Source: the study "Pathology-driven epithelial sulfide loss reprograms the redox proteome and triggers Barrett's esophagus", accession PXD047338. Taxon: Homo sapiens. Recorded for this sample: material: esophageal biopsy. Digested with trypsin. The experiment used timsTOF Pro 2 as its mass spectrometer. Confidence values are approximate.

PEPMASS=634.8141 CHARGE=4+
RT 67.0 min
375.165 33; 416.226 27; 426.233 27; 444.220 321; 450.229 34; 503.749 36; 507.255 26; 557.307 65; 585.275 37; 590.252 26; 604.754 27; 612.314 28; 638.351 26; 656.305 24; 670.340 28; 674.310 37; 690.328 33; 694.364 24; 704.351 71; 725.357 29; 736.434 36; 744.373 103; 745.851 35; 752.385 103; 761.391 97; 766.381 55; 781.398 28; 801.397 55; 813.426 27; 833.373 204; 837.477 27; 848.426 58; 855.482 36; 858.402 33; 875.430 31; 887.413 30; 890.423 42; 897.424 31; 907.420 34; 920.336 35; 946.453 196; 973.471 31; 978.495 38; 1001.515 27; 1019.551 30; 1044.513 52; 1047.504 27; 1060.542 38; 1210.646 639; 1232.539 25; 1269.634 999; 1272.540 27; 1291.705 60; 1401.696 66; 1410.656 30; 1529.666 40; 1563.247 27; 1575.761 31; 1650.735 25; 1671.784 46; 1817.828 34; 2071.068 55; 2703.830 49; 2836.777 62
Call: RPVDSYDIPKTEEASSGFLPGDR (high, 90%)
Modifications: none
Chemical formula: C110H170N30O39
Calculated monoisotopic mass: 2535.2241 Da
Share of listed intensity explained: 28%
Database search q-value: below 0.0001
Protein match: LIM domain only protein 7 (LMO7, Q8WWI1)
Position in protein: 1396-1418
Protein's organism: Homo sapiens
Explained peaks:
444.220 → y4
833.373 → b7
946.453 → b8
744.373 → y7-NH3
761.391 → y7
1401.696 → b12
557.307 → y5
848.426 → y8
801.397 → b14²⁺
1671.784 → b15-NH3
674.310 → y13-H2O²⁺
503.749 → y10²⁺
690.328 → y19³⁺